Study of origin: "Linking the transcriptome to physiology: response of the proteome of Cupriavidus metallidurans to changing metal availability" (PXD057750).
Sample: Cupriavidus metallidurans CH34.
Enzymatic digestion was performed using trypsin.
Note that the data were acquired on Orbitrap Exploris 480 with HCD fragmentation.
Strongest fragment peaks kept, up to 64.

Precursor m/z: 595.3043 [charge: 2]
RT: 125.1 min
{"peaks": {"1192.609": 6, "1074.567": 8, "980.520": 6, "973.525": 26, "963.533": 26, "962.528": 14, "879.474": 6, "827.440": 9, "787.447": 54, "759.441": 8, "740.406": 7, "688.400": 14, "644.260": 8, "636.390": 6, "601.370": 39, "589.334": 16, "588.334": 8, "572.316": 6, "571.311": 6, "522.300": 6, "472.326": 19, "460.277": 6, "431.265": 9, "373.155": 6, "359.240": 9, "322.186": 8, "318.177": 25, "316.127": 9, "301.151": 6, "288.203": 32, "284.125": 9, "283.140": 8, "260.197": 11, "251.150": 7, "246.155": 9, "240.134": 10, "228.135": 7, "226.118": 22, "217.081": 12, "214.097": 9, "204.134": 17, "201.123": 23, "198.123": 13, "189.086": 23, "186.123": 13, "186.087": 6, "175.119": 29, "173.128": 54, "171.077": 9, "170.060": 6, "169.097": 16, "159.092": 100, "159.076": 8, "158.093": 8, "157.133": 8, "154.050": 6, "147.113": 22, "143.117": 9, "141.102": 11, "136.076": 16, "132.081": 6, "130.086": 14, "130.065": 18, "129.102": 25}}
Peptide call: SEWWELLAR (secure, 99%)
Mods: none
Molecular formula: C56H80N14O15
Mass error: +1.1 ppm
Explained intensity: 34%
Bond coverage: 7 of 8
Protein match: Zinc metalloprotease, peptidase family M48 (Rmet_0487, Q1LR53)
Protein positions: 525-533
Observed mass: 1188.594 Da
Residues whose order the peaks leave open: S1-E2
Assigned peaks: 159.092 -> imm(W), 787.447 -> y6, 601.370 -> y5, 175.119 -> y1, 973.525 -> y7, 189.086 -> a2, 472.326 -> y4, 217.081 -> b2, 359.240 -> y3, 246.155 -> y2, 158.093 -> y1-NH3